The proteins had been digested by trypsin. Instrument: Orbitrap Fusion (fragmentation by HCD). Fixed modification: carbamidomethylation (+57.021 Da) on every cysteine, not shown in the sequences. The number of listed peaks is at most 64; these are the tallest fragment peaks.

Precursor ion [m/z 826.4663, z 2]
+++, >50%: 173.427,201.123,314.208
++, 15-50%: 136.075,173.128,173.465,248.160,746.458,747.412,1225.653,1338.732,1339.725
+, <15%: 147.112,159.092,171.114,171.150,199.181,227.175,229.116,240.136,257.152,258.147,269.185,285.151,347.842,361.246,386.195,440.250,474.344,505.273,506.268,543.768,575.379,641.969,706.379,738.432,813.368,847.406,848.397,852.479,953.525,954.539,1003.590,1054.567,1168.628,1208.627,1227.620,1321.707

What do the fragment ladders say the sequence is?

Since the precursor at m/z 826.4663 has charge 2+, its neutral mass is 1650.918 Da.

y ions in order from the C-terminus, measured from water plus a proton (19.018):
y1 147.112: +128.094 = K
y2 248.160: +101.048 = T
y3 361.246: +113.086 = L/I
y5 575.379: +214.133 = perhaps L/I + T (order unknown)
y6 738.432: +163.053 = Y
y7 852.479: +114.047 = N
y8 953.525: +101.046 = T
y9 1054.567: +101.042 = T
y10 1168.628: +114.061 = N
y11 1225.653: +57.025 = G
y12 1338.732: +113.079 = L/I
How far from the last y ion to MH+? 313.19 = unidentified residues

Start at 1.007 (a proton) and follow the b series from the N-terminus:
b2 201.123: +200.116 = perhaps L/I + S, or T + V (order unknown)
b3 314.208: +113.085 = L/I

Together the steps give <gap 200.116>LLGNTTNY<gap 214.133>LTK, with each open stretch written as its mass. L = Leu or Ile.

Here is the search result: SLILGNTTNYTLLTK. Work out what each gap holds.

200.116: SL, 200.116 by calculation
214.133: TL, 214.132 by calculation
The whole peptide comes to 1650.919 Da, against 1650.918 measured.

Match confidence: 0.99
Assigned peaks: 201.123 -> b2 | 314.208 -> b3 | 173.128 -> a2 | 1225.653 -> y11 | 1339.725 -> y12 M+1 | 248.160 -> y2 | 1338.732 -> y12 | 136.075 -> imm. Y | 227.175 -> internal LI | 953.525 -> y8 | 199.181 -> internal LI-CO | 1208.627 -> y11-NH3 | 852.479 -> y7 | 1054.567 -> y9 | 147.112 -> y1 | 1321.707 -> y12-NH3 | 575.379 -> y5 | 738.432 -> y6 | 1168.628 -> y10 | 361.246 -> y3 | 171.114 -> internal LG